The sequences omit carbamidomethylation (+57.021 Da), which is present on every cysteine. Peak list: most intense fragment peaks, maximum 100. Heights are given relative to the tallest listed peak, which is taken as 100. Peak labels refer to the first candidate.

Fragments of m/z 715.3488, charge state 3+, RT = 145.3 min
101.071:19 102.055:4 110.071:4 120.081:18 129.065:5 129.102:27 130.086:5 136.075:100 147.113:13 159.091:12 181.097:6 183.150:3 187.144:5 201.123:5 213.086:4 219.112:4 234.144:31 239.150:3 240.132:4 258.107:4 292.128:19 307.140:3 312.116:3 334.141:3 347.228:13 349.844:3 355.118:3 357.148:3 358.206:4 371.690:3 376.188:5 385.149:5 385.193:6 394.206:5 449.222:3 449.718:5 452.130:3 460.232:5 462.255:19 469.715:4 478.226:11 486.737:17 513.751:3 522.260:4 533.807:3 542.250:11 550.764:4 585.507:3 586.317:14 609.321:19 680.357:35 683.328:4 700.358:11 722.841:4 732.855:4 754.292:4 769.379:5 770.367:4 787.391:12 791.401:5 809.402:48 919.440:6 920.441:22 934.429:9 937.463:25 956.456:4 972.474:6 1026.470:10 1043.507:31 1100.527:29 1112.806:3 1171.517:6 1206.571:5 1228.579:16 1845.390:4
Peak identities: 147.113 is y1+; 234.144 is y2+; 347.228 is y3+; 462.255 is y4+; 609.321 is y5+; 680.357 is y6+; 809.402 is y7+; 937.463 is y8+; 1100.527 is y9+; 550.764 is y9++; 1228.579 is y11+; 358.206 is b3+; 586.317 is b5+; 700.358 is b6+; 787.391 is b7+; 394.206 is b7++; 972.474 is b9+; 486.737 is b9++; 1043.507 is b10+; 522.260 is b10++; 1206.571 is b11+; 129.102 is y1-H2O+; 130.086 is y1-NH3+; 791.401 is y7-H2O+; 919.440 is y8-H2O+; 920.441 is y8-NH3+; 460.232 is y8-H2O++; 542.250 is y9-NH3++; 239.150 is b2-H2O+; 240.132 is b2-NH3+; 120.081 is b2-H2O++; 683.328 is b6-NH3+; 769.379 is b7-H2O+; 770.367 is b7-NH3+; 385.193 is b7-H2O++; 449.222 is b8-H2O++; 449.718 is b8-NH3++; 478.226 is b9-NH3++; 1026.470 is b10-NH3+; 513.751 is b10-NH3++; 129.065 is GA internal; 201.123 is IS internal; 219.112 is AF internal; 258.107 is QE internal; 292.128 is YQ internal; 334.141 is AFD internal; 376.188 is FDI internal; 101.071 is immonium Q; 102.055 is immonium E; 136.075 is immonium Y
Putative peptide: KQTIDNSQGAYQEAFDISK as its M+1 isotope
Confidence: high, 90%
PTMs: none | Elemental formula: C92H143N25O34 | Calculated monoisotopic mass: 2142.0229 Da | From protein: 14-3-3 protein theta (YWHAQ, P27348) | Location: 139-157 | Species: Homo sapiens

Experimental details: Sample species: Homo sapiens. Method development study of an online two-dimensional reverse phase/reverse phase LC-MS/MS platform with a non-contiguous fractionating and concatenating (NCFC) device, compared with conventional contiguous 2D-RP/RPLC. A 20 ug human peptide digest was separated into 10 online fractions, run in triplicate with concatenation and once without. Protein cleavage by trypsin. Fragmentation was done with HCD.